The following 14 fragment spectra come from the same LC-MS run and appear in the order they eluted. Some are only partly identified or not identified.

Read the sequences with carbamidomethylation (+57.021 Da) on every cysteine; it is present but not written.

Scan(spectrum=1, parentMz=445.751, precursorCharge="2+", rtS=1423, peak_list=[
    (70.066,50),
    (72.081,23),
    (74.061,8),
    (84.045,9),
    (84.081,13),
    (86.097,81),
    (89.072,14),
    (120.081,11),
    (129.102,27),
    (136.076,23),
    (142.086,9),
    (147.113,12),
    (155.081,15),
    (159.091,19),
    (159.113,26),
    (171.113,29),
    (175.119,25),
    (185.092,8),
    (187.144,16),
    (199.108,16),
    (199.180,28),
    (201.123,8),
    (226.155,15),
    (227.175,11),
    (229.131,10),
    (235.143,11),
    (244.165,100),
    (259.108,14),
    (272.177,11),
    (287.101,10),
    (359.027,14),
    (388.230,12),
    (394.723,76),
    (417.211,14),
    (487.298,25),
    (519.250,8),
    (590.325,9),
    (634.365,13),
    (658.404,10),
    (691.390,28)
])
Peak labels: immonium P = 70.066, a1 = 74.061, immonium K-17 = 84.081, immonium L/I = 86.097, y1-18 = 129.102, y1 = 147.113, a2 = 171.113, b2 = 199.108, y7^2+ = 394.723, y5 = 634.365, y6 = 691.390
Proposed sequence: TPGSMRLK at M+1
Confidence: probable, 95%
Could also be: nothing close
Molecular formula: C37H68N12O11S; Bond coverage: 4 of 7; Protein's organism: Psylliodes chrysocephalus; Measured neutral mass: 889.487 Da (M+1 peak)

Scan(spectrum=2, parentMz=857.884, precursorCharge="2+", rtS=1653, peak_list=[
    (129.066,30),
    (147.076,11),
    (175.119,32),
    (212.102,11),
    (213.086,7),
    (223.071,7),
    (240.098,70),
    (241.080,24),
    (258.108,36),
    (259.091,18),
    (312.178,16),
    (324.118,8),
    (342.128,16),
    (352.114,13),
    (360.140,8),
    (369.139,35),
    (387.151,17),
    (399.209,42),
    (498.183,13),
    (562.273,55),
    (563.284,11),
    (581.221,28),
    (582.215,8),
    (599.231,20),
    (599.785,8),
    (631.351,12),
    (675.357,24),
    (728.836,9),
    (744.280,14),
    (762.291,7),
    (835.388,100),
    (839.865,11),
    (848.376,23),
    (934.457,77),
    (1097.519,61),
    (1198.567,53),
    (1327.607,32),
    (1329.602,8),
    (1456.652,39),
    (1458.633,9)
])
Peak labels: y1 = 175.119, b2-18 = 240.098, b2-17 = 241.080, b2 = 258.108, internal EE = 259.091, y2 = 312.178, internal EET-18 = 342.128, internal EET = 360.140, b3-18 = 369.139, b3 = 387.151, y3 = 399.209, b4-18 = 498.183, y4 = 562.273, b5-18 = 599.231, y9^2+ = 599.785, y5 = 675.357, y11^2+ = 728.836, b6-18 = 762.291, y6 = 835.388, precursor-18^2+ = 848.376, y7 = 934.457, y8 = 1097.519, y9 = 1198.567, y10 = 1327.607, y11 = 1456.652
Proposed sequence: EQEETYVCIYSHR at M+1
Confidence: confident, 99%
Could also be: nothing close
Molecular formula: C73H108N20O26S; Bond coverage: 11 of 12; Protein's organism: Psylliodes chrysocephalus; Measured neutral mass: 1713.753 Da (M+1 peak)

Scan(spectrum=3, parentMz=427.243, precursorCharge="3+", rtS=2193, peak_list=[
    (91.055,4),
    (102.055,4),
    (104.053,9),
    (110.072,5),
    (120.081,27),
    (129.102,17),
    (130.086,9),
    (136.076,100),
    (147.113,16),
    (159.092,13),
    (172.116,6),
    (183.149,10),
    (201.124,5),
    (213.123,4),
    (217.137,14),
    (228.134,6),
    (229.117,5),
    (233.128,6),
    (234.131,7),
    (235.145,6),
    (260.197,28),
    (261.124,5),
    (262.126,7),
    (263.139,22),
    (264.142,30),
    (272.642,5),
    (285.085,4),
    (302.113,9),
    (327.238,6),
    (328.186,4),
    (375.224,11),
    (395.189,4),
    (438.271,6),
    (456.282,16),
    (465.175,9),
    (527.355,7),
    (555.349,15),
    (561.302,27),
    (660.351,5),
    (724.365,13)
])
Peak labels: immonium E = 102.055, y1-18 = 129.102, y1-17 = 130.086, immonium Y = 136.076, y1 = 147.113, immonium W = 159.092, internal VE-28 = 201.124, internal VE = 229.117, internal VY-28 = 235.145, y2 = 260.197, internal VY = 263.139, y4-17^2+ = 272.642, internal WD = 302.113, b3 = 327.238, internal VVE = 328.186, y3 = 375.224, b4-18 = 438.271, b4 = 456.282, internal YWD = 465.175, a5 = 527.355, b5 = 555.349, y4 = 561.302, y5 = 724.365
Proposed sequence: KVVEVYWDLK at M+1
Confidence: confident, 99%
Could also be: nothing close
Molecular formula: C62H95N13O16; Bond coverage: 7 of 9; Measured neutral mass: 1278.707 Da (M+1 peak)

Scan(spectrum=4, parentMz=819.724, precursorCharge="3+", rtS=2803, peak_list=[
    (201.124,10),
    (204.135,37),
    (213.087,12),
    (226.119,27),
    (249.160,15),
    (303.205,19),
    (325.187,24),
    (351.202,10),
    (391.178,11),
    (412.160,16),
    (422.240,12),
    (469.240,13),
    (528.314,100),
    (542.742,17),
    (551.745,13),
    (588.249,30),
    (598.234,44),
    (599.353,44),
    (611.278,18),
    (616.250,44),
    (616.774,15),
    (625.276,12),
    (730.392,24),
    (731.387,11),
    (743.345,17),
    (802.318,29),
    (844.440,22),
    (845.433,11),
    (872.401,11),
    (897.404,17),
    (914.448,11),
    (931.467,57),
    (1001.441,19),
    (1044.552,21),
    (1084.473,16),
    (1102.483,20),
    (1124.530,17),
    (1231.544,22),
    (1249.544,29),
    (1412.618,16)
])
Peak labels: internal LS = 201.124, y2 = 204.135, internal PQ = 226.119, y3 = 303.205, internal PQV = 325.187, y5 = 528.314, b9-18^2+ = 542.742, b9^2+ = 551.745, y6 = 599.353, b10-17^2+ = 616.774, b10^2+ = 625.276, y7 = 730.392, b6 = 743.345, y8 = 844.440, b7 = 872.401, y9-17 = 914.448, y9 = 931.467, b8 = 1001.441, y10 = 1044.552, b9-18 = 1084.473, b9 = 1102.483, b10-18 = 1231.544, b10 = 1249.544, b11 = 1412.618
Proposed sequence: YSQQHVEETFYLSNMAPQVGK at M+1
Confidence: confident, 99%
Could also be: nothing close
Molecular formula: C109H162N28O35S; Bond coverage: 13 of 20; Protein's organism: Psylliodes chrysocephalus; Measured neutral mass: 2456.150 Da (M+1 peak)

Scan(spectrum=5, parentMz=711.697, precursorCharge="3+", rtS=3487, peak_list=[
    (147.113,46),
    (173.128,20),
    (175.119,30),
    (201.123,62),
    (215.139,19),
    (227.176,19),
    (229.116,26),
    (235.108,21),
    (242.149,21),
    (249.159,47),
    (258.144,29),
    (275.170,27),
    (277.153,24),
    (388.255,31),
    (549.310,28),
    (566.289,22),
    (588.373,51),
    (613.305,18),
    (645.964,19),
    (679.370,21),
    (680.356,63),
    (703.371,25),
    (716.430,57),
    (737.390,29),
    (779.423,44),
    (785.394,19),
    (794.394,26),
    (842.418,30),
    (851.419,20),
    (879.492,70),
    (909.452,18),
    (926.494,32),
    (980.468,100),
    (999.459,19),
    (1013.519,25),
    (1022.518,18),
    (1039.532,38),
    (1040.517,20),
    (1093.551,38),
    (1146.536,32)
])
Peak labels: y1 = 147.113, internal SL-28 = 173.128, internal SL = 201.123, internal LL = 227.176, internal LD = 229.116, internal LQ = 242.149, y2-17 = 258.144, y2 = 275.170, y3 = 388.255, b5 = 566.289, y5 = 588.373, b6 = 679.370, y6 = 716.430, b7 = 794.394, b8 = 851.419, y7 = 879.492, b9 = 980.468, y8 = 1039.532, b10 = 1093.551
Proposed sequence: VSLHELDGELCYQSLLQK at M+1
Confidence: confident, 99%
Could also be: nothing close
Molecular formula: C93H150N24O31S; Bond coverage: 12 of 17; Protein's organism: Psylliodes chrysocephalus; Measured neutral mass: 2132.069 Da (M+1 peak)

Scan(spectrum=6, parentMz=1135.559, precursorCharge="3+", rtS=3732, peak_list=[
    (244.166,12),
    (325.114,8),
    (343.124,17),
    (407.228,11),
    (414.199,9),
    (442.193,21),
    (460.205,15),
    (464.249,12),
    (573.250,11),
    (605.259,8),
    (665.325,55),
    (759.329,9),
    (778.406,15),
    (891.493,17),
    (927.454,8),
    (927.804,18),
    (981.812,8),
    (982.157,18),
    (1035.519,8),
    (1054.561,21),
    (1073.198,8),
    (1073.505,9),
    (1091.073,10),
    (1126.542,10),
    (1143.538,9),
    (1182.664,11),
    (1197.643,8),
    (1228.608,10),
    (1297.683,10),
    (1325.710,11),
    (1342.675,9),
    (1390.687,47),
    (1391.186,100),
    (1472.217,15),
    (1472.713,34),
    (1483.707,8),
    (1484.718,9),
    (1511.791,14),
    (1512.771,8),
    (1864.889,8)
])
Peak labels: b4-18 = 343.124, b5-18 = 442.193, b5 = 460.205, b6-18 = 605.259, y5 = 665.325, y6 = 778.406, y7 = 891.493, y8 = 1054.561, y18^2+ = 1143.538, y9 = 1182.664, y20^2+ = 1228.608, y10 = 1297.683, y23^2+ = 1390.687, y23^2+ 13C = 1391.186, y24^2+ = 1472.217, y24^2+ 13C = 1472.713, y25-18^2+ = 1512.771, y15 = 1864.889
Proposed sequence: ADSSVYPNLGLHHFFYAADDKYLIPEYTR at M+2
Confidence: likely, 80%
Could also be: ADSSVYPN[Deamidated]LGLHHFFYAADDKYLIPEYTR at M+1, unlikely, 10%
A deamidated peptide is hard to tell from a heavier isotope of the unmodified one.
Protein's organism: Psylliodes chrysocephalus; Measured neutral mass: 3403.655 Da (M+2 peak)

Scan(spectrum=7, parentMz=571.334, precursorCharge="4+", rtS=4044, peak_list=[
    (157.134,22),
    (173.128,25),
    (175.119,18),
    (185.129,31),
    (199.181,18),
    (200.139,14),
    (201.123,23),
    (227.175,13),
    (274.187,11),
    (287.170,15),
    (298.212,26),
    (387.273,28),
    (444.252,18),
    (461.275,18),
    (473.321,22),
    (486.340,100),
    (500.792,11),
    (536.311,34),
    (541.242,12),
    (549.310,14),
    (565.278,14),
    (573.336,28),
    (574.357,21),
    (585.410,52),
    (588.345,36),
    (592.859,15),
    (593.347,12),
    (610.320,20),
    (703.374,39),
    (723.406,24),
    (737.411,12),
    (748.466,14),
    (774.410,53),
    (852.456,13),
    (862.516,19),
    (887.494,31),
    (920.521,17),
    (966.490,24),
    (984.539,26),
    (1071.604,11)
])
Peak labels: none made
Proposed sequence: none found
Measured neutral mass: 2281.307 Da

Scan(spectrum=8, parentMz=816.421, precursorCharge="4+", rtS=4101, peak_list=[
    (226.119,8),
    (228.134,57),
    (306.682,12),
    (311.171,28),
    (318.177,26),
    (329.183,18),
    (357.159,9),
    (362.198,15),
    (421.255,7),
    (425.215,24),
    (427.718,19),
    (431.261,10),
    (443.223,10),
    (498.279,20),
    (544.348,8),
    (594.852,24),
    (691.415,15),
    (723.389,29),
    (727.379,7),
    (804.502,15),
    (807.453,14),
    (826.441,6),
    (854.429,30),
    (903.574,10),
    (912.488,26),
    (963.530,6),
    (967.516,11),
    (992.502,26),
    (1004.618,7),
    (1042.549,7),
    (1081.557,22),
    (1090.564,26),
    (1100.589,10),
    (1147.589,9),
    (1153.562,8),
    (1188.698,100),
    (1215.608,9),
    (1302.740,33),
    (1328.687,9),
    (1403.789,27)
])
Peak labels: internal PQ = 226.119, internal IN = 228.134, internal NPV = 311.171, y5^2+ = 318.177, internal SIQ = 329.183, internal PQM = 357.159, b7^2+ = 362.198, y3 = 421.255, b8^2+ = 427.718, b5 = 498.279, b7 = 723.389, y19^3+ = 727.379, a8 = 826.441, b8 = 854.429, y16^2+ = 912.488, y8 = 963.530, b9 = 967.516, y17^2+ = 992.502, b10 = 1081.557, y19^2+ = 1090.564, y9 = 1100.589, y20^2+ = 1147.589, y10 = 1215.608, y11 = 1328.687
Proposed sequence: RLGGNPQMINPVCPADLVIDHSIQVDFVR at M+2
Confidence: probable, 90%
Could also be: nothing close
Molecular formula: C142H230N42O42S2; Bond coverage: 13 of 28; Protein's organism: Psylliodes chrysocephalus; Measured neutral mass: 3261.655 Da (M+2 peak)

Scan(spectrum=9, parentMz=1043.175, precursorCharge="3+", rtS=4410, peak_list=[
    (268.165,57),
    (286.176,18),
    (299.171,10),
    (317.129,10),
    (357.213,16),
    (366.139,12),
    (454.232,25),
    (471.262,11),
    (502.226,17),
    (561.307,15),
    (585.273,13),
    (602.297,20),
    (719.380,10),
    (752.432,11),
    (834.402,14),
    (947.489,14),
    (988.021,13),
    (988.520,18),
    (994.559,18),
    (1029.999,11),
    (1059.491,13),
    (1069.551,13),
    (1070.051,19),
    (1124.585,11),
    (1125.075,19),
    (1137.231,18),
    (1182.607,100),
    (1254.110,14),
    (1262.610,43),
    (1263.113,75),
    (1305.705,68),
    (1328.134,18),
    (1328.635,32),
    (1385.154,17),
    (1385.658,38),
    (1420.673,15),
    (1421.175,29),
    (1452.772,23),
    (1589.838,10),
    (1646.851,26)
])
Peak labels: b3-18 = 268.165, b3 = 286.176, internal IAN = 299.171, internal ANM = 317.129, b4 = 357.213, b5-17 = 454.232, b5 = 471.262, b6-17 = 585.273, b6 = 602.297, y6 = 752.432, y18^2+ = 988.021, y18^2+ 13C = 988.520, y8 = 994.559, y19^2+ = 1069.551, y19^2+ 13C = 1070.051, y20-18^2+ = 1125.075, y21^2+ = 1182.607, y22-17^2+ = 1254.110, y22^2+ = 1262.610, y22^2+ 13C = 1263.113, y11 = 1305.705, y23^2+ = 1328.134, y23^2+ 13C = 1328.635, y24^2+ = 1385.154, y24^2+ 13C = 1385.658, y25^2+ = 1420.673, y25^2+ 13C = 1421.175, y12 = 1452.772, y13 = 1589.838, y14 = 1646.851
Proposed sequence: ATIANMCPEYGATVGHFPVDEISLTYLR at M+2
Confidence: probable, 90%
Could also be: nothing close
Molecular formula: C139H213N35O43S2; Bond coverage: 13 of 27; Protein's organism: Psylliodes chrysocephalus; Measured neutral mass: 3126.503 Da (M+2 peak)

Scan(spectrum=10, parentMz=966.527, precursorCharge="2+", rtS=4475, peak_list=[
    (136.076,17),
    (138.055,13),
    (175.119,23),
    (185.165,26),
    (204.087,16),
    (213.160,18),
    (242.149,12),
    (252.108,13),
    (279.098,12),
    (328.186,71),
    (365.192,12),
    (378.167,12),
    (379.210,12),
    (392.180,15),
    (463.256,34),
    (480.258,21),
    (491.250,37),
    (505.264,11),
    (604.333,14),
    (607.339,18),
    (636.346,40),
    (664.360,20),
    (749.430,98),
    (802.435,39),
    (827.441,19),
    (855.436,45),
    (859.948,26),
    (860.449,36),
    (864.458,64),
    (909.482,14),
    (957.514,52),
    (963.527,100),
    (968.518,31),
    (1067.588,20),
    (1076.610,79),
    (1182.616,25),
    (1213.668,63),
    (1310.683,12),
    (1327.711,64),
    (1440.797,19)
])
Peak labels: immonium Y = 136.076, y1 = 175.119, a2 = 185.165, b2 = 213.160, internal NH = 252.108, internal DY = 279.098, b3 = 328.186, internal LNH = 365.192, internal VDY = 378.167, y3 = 379.210, internal DYL = 392.180, a4 = 463.256, y4 = 480.258, b4 = 491.250, b5 = 604.333, y11^2+ = 607.339, y6 = 636.346, y12^2+ = 664.360, y7 = 749.430, y14^2+ = 802.435, a7 = 827.441, b7 = 855.436, y15^2+ = 859.948, y15^2+ 13C = 860.449, y8 = 864.458, y16^2+ = 909.482, precursor-17^2+ = 957.514, y9 = 963.527, b8 = 968.518, b9 = 1067.588, y10 = 1076.610, b10 = 1182.616, y11 = 1213.668, y12-17 = 1310.683, y12 = 1327.711, y13 = 1440.797
Proposed sequence: IVDYLNHLVDLGVTGFR at M+1
Confidence: confident, 99%
Could also be: nothing close
Molecular formula: C89H139N23O25; Bond coverage: 14 of 16; Protein's organism: Psylliodes chrysocephalus; Measured neutral mass: 1931.039 Da (M+1 peak)

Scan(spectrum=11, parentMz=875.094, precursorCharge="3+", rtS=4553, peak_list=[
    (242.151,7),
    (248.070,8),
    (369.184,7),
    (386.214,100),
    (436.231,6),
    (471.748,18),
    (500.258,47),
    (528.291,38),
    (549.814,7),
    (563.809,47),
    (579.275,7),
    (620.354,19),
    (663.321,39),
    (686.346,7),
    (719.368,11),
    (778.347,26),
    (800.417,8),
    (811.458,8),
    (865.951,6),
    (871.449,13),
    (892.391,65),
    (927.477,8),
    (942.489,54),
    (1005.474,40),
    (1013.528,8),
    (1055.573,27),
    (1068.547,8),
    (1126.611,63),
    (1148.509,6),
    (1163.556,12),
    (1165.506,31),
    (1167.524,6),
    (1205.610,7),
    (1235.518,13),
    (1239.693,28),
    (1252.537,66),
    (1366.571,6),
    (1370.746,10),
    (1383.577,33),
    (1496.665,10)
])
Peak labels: b6 = 686.346, y6 = 719.368, y10 = 1163.556
Proposed sequence: VSEWLATLNSMQVSDELSESQIR at M+1
Confidence: possible, 45%
Could also be: VSEWLATLN[Deamidated]SMQVSDELSESQIR, unlikely, 5%; none of these, possible, 50%
A deamidated peptide is hard to tell from a heavier isotope of the unmodified one.
Measured neutral mass: 2622.260 Da (M+1 peak)

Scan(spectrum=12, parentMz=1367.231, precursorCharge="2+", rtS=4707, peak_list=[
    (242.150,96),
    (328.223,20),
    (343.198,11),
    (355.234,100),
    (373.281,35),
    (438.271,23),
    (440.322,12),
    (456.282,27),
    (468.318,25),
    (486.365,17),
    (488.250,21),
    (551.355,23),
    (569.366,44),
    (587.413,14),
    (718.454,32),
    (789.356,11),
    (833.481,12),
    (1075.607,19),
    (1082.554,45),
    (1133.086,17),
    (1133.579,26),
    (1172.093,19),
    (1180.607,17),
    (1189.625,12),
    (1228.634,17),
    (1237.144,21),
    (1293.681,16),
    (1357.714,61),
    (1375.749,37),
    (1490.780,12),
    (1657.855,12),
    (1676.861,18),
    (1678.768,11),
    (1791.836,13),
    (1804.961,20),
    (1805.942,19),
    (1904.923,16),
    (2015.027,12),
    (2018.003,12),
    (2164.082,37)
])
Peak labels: b2 = 242.150, internal LLT = 328.223, b3 = 355.234, y3 = 373.281, a4 = 440.322, internal QLLT = 456.282, b4 = 468.318, y4 = 486.365, internal PFDK = 488.250, b5-18 = 551.355, b5 = 569.366, y5 = 587.413, y6 = 718.454, internal PFDKWD = 789.356, y7 = 833.481, y9 = 1075.607, y18^2+ = 1082.554, y19^2+ = 1133.086, y19^2+ 13C = 1133.579, b20-17^2+ = 1172.093, b20^2+ = 1180.607, y20^2+ = 1189.625, b21-17^2+ = 1228.634, b21^2+ = 1237.144, b22^2+ = 1293.681, b11 = 1357.714, y12 = 1375.749, y13 = 1490.780, b14 = 1657.855, y14 = 1676.861, y15 = 1804.961, b17 = 2015.027
Proposed sequence: LQLLTPFDKWDGKDLEDMTILIK at M+1
Confidence: confident, 99%
Could also be: nothing close
Molecular formula: C126H202N28O37S; Bond coverage: 16 of 22; Protein's organism: Psylliodes chrysocephalus; Measured neutral mass: 2732.447 Da (M+1 peak)

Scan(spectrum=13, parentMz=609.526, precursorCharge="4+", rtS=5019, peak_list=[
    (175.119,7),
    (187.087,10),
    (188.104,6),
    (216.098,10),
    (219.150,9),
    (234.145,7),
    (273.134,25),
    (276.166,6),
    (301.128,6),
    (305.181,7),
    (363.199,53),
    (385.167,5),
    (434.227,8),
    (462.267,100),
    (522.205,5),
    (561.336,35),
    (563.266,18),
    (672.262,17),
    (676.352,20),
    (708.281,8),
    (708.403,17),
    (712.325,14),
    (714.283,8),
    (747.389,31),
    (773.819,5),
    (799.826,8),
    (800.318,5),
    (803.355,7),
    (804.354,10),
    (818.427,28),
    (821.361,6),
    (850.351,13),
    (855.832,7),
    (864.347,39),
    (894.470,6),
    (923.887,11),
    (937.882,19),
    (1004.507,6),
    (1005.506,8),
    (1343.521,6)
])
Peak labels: y1 = 175.119, a2 = 273.134, y2 = 276.166, b2 = 301.128, y3 = 363.199, y4 = 462.267, y5 = 561.336, y6 = 708.403, y8 = 894.470, b12 = 1343.521
Proposed sequence: NWGDVSVFGDLDPTGEFVVSTR with a calcium ion in place of two protons (+37.947 Da); the site is not settled
Confidence: possible, 40%
Could also be: none of these, possible, 60%
Measured neutral mass: 2434.075 Da

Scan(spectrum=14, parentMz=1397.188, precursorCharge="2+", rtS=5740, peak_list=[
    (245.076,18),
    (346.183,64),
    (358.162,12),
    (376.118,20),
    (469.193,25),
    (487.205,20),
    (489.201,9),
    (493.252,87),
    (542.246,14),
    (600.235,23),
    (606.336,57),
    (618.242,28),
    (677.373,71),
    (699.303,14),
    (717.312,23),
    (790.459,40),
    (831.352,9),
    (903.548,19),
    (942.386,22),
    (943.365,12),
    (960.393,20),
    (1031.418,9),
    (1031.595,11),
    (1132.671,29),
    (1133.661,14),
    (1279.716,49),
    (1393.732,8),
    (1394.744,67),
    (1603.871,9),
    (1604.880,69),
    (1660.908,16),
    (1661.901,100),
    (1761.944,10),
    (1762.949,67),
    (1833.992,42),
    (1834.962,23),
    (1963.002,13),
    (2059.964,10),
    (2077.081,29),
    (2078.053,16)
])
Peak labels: internal DE = 245.076, y3 = 346.183, b3 = 358.162, internal DEM = 376.118, b4-18 = 469.193, b4 = 487.205, internal LDEM = 489.201, y4 = 493.252, b5-18 = 600.235, y5 = 606.336, b5 = 618.242, y6 = 677.373, b6-18 = 699.303, b6 = 717.312, y7 = 790.459, b7 = 831.352, y8 = 903.548, b8-18 = 942.386, b8-17 = 943.365, b8 = 960.393, y9 = 1031.595, y11 = 1279.716, y12 = 1394.744, y14 = 1604.880, y15 = 1661.901, y16 = 1762.949, y17 = 1833.992, y18 = 1963.002, y19 = 2077.081
Proposed sequence: ELDEMVNEATGPIN[Deamidated]FTQLLALFGNR
Confidence: confident, 99%
Could also be: nothing close
Molecular formula: C123H193N31O41S; Bond coverage: 18 of 24; Protein's organism: Psylliodes chrysocephalus; Measured neutral mass: 2792.361 Da

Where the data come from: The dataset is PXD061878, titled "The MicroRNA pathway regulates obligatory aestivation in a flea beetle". Origin (species): Psylliodes chrysocephalus. Recorded for this sample: material: whole body, adult females (pool of 4). The proteins were cleaved with trypsin. Instrument: Q Exactive; fragmentation: HCD.